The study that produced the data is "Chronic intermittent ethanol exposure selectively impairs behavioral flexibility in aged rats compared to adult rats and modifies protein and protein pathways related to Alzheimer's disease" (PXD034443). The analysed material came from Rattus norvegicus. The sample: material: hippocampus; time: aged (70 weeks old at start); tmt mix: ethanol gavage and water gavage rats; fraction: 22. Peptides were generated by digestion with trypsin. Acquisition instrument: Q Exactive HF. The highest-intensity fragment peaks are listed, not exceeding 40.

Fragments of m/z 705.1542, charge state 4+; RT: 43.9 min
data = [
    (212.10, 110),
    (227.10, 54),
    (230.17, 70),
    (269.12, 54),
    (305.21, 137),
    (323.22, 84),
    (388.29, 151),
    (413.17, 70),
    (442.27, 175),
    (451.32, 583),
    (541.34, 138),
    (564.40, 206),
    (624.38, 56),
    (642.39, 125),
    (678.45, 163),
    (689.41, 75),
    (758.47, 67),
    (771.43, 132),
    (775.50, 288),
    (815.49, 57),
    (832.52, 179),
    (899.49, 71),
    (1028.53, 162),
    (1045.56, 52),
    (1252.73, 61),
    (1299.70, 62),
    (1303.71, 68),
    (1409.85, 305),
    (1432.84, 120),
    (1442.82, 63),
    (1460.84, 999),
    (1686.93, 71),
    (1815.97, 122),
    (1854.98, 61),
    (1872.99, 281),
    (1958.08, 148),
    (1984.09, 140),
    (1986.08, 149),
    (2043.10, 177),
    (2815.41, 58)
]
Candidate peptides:
1) (tmtpro)-HVTEQEK(tmtpro)PEEGLGPNIK(tmtpro) | 99%
PTMs: a TMTpro tag on the N-terminus, a TMTpro tag on K7 and a TMTpro tag on K17
Molecular formula: C106[13C]21H208N26[15N]6O38
Monoisotopic mass: 2816.5854 Da
Error: +0.8 ppm
Intensity explained: 82%
Bonds covered: 15 of 16
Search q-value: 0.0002
From protein: dolichyl-diphosphooligosaccharide--protein glycotransferase (Stt3b, A0ABK0L9F4)
Residues: 518-534
Species: Rattus norvegicus
Residues whose order the peaks leave open: P8-E9
Interpreted peaks:
- 212.10: internal PN
- 227.10: internal PE
- 269.12: internal GPN
- 305.21: tag ion
- 413.17: internal PEEG
- 442.27: b1
- 451.32: y1
- 541.34: b2
- 564.40: y2
- 624.38: b3-18
- 642.39: b3
- 678.45: y3
- 758.47: y4-17
- 771.43: b4
- 775.50: y4
- 815.49: y5-17
- 832.52: y5
- 899.49: b5
- 1028.53: b6
- 1432.84: a7
- 1442.82: b7-18
- 1460.84: b7
- 1686.93: b9
- 1815.97: b10
- 1854.98: b11-18
- 1872.99: b11
- 1958.08: a12
- 1986.08: b12
- 2043.10: b13